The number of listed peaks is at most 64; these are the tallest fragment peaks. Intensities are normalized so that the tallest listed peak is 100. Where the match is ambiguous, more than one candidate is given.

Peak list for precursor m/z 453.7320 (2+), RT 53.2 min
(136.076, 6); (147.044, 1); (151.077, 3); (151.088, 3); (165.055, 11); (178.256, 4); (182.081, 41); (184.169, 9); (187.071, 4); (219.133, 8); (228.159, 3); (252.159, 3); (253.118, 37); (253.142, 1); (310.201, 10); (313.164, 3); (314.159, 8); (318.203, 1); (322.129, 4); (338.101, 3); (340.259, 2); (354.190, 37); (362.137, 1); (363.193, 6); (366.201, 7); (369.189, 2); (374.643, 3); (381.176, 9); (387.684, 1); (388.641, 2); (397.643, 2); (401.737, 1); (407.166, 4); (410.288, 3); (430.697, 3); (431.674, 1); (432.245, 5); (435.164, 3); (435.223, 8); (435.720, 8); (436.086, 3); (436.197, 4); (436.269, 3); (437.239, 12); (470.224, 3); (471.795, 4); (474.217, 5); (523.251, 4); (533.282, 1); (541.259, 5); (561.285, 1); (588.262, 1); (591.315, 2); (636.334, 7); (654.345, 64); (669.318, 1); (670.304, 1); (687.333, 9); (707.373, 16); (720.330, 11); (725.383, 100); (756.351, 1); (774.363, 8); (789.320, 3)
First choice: EPTAAAIAY
Posterior probability: 90%
Next best: EPTAAALAY (confidence 10%)
The sequence fits with Ile and with Leu.
Modifications: none; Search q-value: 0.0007; Stretches of unproven order: E1-A5
Assignments, assuming the first: 725.38 is b8; 654.35 is b7; 182.08 is y1; 253.12 is y2; 707.37 is b8-18; 437.24 is y4; 381.18 is b4-18; 636.33 is b7-18; 366.20 is y3; 136.08 is imm. Y; 541.26 is b6; 523.25 is b6-18; 470.22 is b5

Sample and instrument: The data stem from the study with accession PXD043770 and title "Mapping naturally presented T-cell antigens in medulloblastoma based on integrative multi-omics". The origin of the sample is Homo sapiens. The peptides were not produced by a protease digestion step. Mass spectrometer: Orbitrap Fusion Lumos. Fragmentation method: CID.